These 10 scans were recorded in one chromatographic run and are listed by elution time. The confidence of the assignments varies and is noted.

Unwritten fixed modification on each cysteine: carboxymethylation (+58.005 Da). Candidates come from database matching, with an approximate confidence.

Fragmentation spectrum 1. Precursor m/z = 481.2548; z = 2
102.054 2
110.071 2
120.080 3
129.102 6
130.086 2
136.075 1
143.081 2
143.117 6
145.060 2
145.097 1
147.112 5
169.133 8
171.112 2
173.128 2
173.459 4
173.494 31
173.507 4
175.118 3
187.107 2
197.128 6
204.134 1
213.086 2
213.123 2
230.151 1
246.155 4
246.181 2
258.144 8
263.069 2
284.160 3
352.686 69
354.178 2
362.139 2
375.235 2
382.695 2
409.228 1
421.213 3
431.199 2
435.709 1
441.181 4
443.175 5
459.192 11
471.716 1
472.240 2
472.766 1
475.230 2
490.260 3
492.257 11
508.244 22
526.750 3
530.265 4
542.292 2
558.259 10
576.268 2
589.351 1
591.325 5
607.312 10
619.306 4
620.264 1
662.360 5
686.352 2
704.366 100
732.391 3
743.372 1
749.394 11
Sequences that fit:
#1 SGIPVS[+27.9949]M[+15.9949]VK: very likely
Ions assigned: y1 +K at 147.112 | y2 +V at 246.181 | y4 +S[+27.9949]M[+15.9949] at 508.244 | y5 +V at 607.312 | y6 +P at 704.366 | y6(2+) at 352.686 | y7(2+) +I at 409.228 | b2 +SG at 145.060 | b3 +I at 258.144 | y1-H2O at 129.102 | y1-NH3 at 130.086 | y6-H2O at 686.352 | a3 at 230.151 | internal GI-CO at 143.117 | internal PV-CO at 169.133 | internal GI at 171.112 | internal PV at 197.128 | internal S[+27.9949]M[+15.9949] at 263.069 | internal VS[+27.9949]M[+15.9949] at 362.139 | internal PVS[+27.9949]M[+15.9949] at 459.192 | internal PVS[+27.9949]M[+15.9949]V at 558.259

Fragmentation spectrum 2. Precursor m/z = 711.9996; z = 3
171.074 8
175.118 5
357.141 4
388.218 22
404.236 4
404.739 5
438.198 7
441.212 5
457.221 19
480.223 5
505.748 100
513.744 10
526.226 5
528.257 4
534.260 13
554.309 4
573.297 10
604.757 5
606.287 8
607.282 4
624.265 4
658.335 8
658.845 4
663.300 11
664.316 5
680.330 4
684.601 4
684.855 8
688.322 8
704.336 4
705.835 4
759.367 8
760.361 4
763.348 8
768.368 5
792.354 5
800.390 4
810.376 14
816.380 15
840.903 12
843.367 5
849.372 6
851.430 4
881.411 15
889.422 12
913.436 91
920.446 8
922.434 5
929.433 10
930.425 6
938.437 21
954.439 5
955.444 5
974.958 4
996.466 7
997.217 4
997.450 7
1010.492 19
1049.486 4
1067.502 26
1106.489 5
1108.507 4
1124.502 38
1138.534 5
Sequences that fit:
#1 GEP[+15.9949]GPP[+15.9949]GPAGFAGPPGADGQP[+15.9949]GAK: likely
Ions assigned: y4 at 388.218 | y6 +GQ at 573.297 | y7 +D at 688.322 | y8 +A at 759.367 | y9 +G at 816.380 | y10 +P at 913.436 | y10(2+) at 457.221 | y11 +P at 1010.492 | y11(2+) at 505.748 | y12 +G at 1067.502 | y12(2+) at 534.260 | y13 +A at 1138.534 | y19(2+) at 840.903 | y20(2+) +P at 889.422 | b4 at 357.141 | b7 +PP[+15.9949]G at 624.265 | b9 +PA at 792.354 | b10 +G at 849.372 | b13 +FAG at 1124.502 | y15-NH3(2+) at 663.300 | b12-H2O at 1049.486 | b13-H2O at 1106.489 | internal P[+15.9949]G at 171.074 | internal P[+15.9949]GPP[+15.9949]G at 438.198 | internal PGADGQ at 526.226

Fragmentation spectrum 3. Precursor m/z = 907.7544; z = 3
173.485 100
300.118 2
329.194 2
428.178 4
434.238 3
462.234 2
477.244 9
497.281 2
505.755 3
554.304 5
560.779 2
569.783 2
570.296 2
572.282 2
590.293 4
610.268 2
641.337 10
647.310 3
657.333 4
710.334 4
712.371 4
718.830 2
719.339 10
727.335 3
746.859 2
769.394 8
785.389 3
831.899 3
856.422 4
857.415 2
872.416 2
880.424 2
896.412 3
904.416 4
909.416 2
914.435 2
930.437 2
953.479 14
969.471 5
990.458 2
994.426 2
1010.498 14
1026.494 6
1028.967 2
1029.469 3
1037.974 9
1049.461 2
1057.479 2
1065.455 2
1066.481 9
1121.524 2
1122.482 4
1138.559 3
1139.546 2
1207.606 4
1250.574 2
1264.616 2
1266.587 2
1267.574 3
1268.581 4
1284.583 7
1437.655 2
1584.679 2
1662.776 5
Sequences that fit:
#1 GFSGLQGPP[+15.9949]GP[+15.9949]P[+15.9949]GSP[+15.9949]GEQGPSGASGPAGPR: likely
Ions assigned: y3 +GPR at 329.194 | y5 +PA at 497.281 | y6 +G at 554.304 | y7 +S at 641.337 | y8 +A at 712.371 | y9 +G at 769.394 | y10 +S at 856.422 | y11 +P at 953.479 | y11(2+) at 477.244 | y12 +G at 1010.498 | y12(2+) at 505.755 | y13 +Q at 1138.559 | y13(2+) at 569.783 | y16(2+) +P[+15.9949]GE at 719.339 | y20(2+) at 904.416 | y23(2+) +PP[+15.9949]G at 1037.974 | y24(2+) +G at 1066.481 | b5 at 462.234 | b6 +Q at 590.293 | b7 +G at 647.310 | b9 +PP[+15.9949] at 857.415 | b10 +G at 914.435 | b14 at 1284.583 | y13-NH3 at 1121.524 | y13-H2O(2+) at 560.779 | y14-NH3 at 1250.574 | y16-H2O(2+) at 710.334 | y23-H2O(2+) at 1028.967 | y23-NH3(2+) at 1029.469 | y24-H2O(2+) at 1057.479 | b6-H2O at 572.282 | b8-NH3 at 727.335 | a5 at 434.238 | internal P[+15.9949]GE at 300.118 | internal P[+15.9949]GEQ at 428.178

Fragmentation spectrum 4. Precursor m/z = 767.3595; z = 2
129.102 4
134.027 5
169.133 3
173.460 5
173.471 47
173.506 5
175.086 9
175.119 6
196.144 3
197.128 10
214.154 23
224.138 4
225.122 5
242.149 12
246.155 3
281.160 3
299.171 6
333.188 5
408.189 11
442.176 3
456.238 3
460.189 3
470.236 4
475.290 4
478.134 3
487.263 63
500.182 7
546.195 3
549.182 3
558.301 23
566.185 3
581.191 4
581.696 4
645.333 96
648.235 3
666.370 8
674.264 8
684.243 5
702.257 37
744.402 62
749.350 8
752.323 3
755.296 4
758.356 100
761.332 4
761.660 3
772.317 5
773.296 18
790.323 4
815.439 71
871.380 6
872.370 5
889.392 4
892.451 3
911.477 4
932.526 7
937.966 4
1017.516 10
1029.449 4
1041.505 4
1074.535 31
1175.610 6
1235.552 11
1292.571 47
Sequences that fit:
#1 QLGCGW[+15.9949]AVSAPGSAR: very likely
Ions assigned: y1 +R at 175.119 | y2 +A at 246.155 | y3 +S at 333.188 | y5 +PG at 487.263 | y6 +A at 558.301 | y7 +S at 645.333 | y8 +V at 744.402 | y9 +A at 815.439 | y10 +W[+15.9949] at 1017.516 | y11 +G at 1074.535 | y12 +C at 1235.552 | y13 +G at 1292.571 | b2 +QL at 242.149 | b3 +G at 299.171 | b4 +C at 460.189 | b7 +GW[+15.9949]A at 790.323 | b8 +V at 889.392 | y5-NH3 at 470.236 | b2-H2O at 224.138 | b2-NH3 at 225.122 | b3-H2O at 281.160 | b4-H2O at 442.176 | b5-NH3 at 500.182 | b6-NH3 at 702.257 | b7-H2O at 772.317 | b7-NH3 at 773.296 | b8-H2O at 871.380 | b8-NH3 at 872.370 | b10-H2O at 1029.449 | a2 at 214.154 | p-H2O(2+) at 758.356

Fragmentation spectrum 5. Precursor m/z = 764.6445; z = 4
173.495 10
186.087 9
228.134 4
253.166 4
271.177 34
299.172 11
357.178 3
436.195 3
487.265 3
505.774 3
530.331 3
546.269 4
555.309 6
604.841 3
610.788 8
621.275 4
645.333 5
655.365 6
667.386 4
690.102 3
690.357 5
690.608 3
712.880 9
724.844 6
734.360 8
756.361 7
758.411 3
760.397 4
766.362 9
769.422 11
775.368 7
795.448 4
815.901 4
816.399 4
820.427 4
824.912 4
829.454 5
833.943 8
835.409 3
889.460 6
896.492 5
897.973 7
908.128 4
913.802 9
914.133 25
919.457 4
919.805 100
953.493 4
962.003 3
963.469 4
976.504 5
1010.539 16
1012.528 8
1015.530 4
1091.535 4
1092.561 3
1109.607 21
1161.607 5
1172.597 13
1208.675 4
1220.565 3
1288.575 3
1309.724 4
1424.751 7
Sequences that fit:
#1 GAGIP[+15.9949]GQHGQITQQELDTVVNTQHEILR: likely
Ions assigned: y4 at 530.331 | y5 +H at 667.386 | y6 +Q at 795.448 | y7 +T at 896.492 | y8 +N at 1010.539 | y8(2+) at 505.774 | y9 +V at 1109.607 | y9(2+) at 555.309 | y10 +V at 1208.675 | y10(2+) at 604.841 | y11 +T at 1309.724 | y11(2+) at 655.365 | y12 +D at 1424.751 | y12(2+) at 712.880 | y13(2+) +L at 769.422 | y14(2+) +E at 833.943 | y15(2+) +Q at 897.973 | y16(2+) +Q at 962.003 | y17(2+) +T at 1012.528 | y20(2+) +GQI at 1161.607 | y21(3+) +H at 820.427 | y24(3+) +P[+15.9949]GQ at 919.805 | y26(3+) +GI at 976.504 | b3 +GAG at 186.087 | b4 +I at 299.172 | b8 at 734.360 | y2-NH3 at 271.177 | y15-NH3(2+) at 889.460 | y16-NH3(2+) at 953.493 | internal P[+15.9949]GQH at 436.195 | internal P[+15.9949]GQHGQ at 621.275

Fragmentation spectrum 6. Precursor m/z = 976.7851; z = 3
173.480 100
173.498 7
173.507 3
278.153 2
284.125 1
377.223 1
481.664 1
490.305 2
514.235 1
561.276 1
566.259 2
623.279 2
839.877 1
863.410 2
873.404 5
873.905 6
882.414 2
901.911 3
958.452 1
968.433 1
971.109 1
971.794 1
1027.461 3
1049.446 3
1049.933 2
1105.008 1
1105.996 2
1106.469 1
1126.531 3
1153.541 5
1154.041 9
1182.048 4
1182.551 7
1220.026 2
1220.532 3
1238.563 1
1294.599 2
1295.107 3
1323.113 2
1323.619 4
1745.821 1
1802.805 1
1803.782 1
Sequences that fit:
#1 GPEGPQGPP[+15.9949]GHVGP[+15.9949]P[+15.9949]GPDECEILDIVMK: long shot
#2 GPEGPQGPP[+15.9949]GHVGPP[+15.9949]GP[+15.9949]DECEILDIVMK: long shot
Localization is not certain.
Ions assigned (first sequence): y2 +MK at 278.153 | y3 +V at 377.223 | y4 +I at 490.305 | y9(2+) at 561.276 | y15 at 1745.821 | y15(2+) at 873.404 | y16 +G at 1802.805 | y16(2+) at 901.911 | y20(2+) at 1105.008 | y21(2+) +P at 1153.541 | y22(2+) +G at 1182.048 | y24(2+) +PQ at 1294.599 | y25(2+) +G at 1323.113 | y25(3+) at 882.414 | b3 +GPE at 284.125 | b6 +GPQ at 566.259 | b7 +G at 623.279 | b11 at 1027.461 | b11(2+) at 514.235 | b12 +V at 1126.531 | b18(2+) at 839.877 | b24(2+) at 1220.026 | p-NH3(3+) at 971.109 | y15(2+) isotope at 873.905 | y21(2+) isotope at 1154.041 | y22(2+) isotope at 1182.551 | b24(2+) isotope at 1220.532 | y24(2+) isotope at 1295.107 | y25(2+) isotope at 1323.619

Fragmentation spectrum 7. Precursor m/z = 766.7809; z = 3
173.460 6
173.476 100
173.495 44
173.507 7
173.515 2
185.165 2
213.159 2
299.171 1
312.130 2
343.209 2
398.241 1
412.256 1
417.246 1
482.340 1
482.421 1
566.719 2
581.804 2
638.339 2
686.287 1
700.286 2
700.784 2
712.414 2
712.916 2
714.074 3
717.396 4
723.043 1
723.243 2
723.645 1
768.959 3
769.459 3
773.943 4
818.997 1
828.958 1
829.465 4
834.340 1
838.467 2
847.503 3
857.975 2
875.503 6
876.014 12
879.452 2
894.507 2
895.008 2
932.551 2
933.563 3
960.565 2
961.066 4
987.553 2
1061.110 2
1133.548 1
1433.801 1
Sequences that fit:
#1 VLINALQIN[+0.9840]NTAVGHALVLPAR: toss-up
#2 VLINALQINN[+0.9840]TAVGHALVLPAR: long shot
Localization is not certain.
Ions assigned (first sequence): y3 +PAR at 343.209 | y9 at 933.563 | y14(2+) at 717.396 | y15(2+) +I at 773.943 | y17(2+) +LQ at 894.507 | b2 +VL at 213.159 | y16-H2O(2+) at 828.958 | a2 at 185.165 | y17(2+) isotope at 895.008

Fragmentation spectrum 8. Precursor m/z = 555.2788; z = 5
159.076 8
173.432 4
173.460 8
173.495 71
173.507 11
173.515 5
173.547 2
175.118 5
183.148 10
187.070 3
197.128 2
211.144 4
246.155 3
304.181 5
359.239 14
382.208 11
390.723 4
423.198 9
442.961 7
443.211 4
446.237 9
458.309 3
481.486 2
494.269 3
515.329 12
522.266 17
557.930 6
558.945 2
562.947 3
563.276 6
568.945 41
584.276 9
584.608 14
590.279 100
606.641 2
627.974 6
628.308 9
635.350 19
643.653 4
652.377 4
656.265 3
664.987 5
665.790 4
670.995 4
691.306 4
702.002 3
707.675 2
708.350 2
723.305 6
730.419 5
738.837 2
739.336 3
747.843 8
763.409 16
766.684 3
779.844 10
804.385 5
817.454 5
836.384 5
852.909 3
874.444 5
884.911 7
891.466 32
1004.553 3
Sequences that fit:
#1 DAVHVLQQLPLLDAM[+15.9949]QESSQGVLAR with a calcium ion in place of two protons (+37.947 Da) (unlocalised): very likely
Ions assigned: y1 +R at 175.118 | y2 +A at 246.155 | y3 +L at 359.239 | y4 +V at 458.309 | y5 +G at 515.329 | y7 +SQ at 730.419 | y8 +S at 817.454 | y12(2+) at 665.790 | y13(2+) +D at 723.305 | y14(2+) +L at 779.844 | y15(2+) +L at 836.384 | y16(2+) +P at 884.911 | b2 +DA at 187.070 | b4 +VH at 423.198 | b5 +V at 522.266 | b6 +L at 635.350 | b7 +Q at 763.409 | b7(2+) at 382.208 | b8 +Q at 891.466 | b8(2+) at 446.237 | b9 +L at 1004.553 | y13-CH4SO(2+) at 691.306 | y14-CH4SO(2+) at 747.843 | y15-CH4SO(2+) at 804.385 | y16-CH4SO(2+) at 852.909 | b8-NH3 at 874.444 | b9-NH3(2+) at 494.269 | a2 at 159.076

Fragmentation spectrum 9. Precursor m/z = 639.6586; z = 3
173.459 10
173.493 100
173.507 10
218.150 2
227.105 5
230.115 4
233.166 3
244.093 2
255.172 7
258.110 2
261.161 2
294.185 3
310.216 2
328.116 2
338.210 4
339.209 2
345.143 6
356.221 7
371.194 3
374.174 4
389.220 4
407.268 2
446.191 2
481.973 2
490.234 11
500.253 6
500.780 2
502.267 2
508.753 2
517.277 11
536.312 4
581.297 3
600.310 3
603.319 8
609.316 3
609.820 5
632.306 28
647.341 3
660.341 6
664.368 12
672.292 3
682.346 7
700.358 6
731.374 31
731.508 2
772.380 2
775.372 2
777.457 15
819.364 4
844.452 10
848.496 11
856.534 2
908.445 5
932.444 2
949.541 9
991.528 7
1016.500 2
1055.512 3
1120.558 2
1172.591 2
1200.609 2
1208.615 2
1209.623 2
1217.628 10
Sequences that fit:
#1 [+27.9949]-ILTQDTPEFLVDQGNAK: very likely
Ions assigned: y2 +AK at 218.150 | y4 +GN at 389.220 | y5 +Q at 517.277 | y6 +D at 632.306 | y7 +V at 731.374 | y8 +L at 844.452 | y9 +F at 991.528 | y10 +E at 1120.558 | y11 +P at 1217.628 | y11(2+) at 609.316 | b2 +[+27.9949]-IL at 255.172 | b3 +T at 356.221 | b6 +QDT at 700.358 | y5-NH3 at 500.253 | y11-NH3 at 1200.609 | y11-H2O(2+) at 600.310 | y14-H2O(2+) at 772.380 | b3-H2O at 338.210 | b5-H2O at 581.297 | b6-H2O at 682.346 | b8-H2O at 908.445 | b9-H2O at 1055.512 | internal TQD at 345.143 | internal PEF at 374.174 | internal TQDT at 446.191

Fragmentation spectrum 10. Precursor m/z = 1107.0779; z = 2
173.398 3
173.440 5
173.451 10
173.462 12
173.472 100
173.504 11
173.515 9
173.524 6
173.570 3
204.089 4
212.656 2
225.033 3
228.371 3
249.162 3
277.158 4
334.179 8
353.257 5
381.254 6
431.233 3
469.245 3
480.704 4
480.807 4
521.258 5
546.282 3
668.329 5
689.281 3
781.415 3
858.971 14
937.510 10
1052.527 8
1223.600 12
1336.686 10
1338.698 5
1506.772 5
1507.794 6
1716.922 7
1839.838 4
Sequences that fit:
#1 IYGYPIGIIGNN[+0.9840]GVLFSESAK: near certain
Ions assigned: y5 at 521.258 | y6 +F at 668.329 | y7 +L at 781.415 | y9 +GV at 937.510 | y10 +N[+0.9840] at 1052.527 | y12 +GN at 1223.600 | y13 +I at 1336.686 | y15 +GI at 1506.772 | y17 +PI at 1716.922 | y17(2+) at 858.971 | b2 +IY at 277.158 | b3 +G at 334.179 | a2 at 249.162 | internal PIGI at 381.254 | internal GYPI at 431.233

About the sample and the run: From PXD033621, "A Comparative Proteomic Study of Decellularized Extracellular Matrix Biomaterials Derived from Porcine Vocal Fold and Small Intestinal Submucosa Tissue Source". Biological source: Sus scrofa. Recorded for this sample: material: vocal fold; treatment: decellularized. The enzyme used for digestion was trypsin. MS used: Orbitrap Fusion.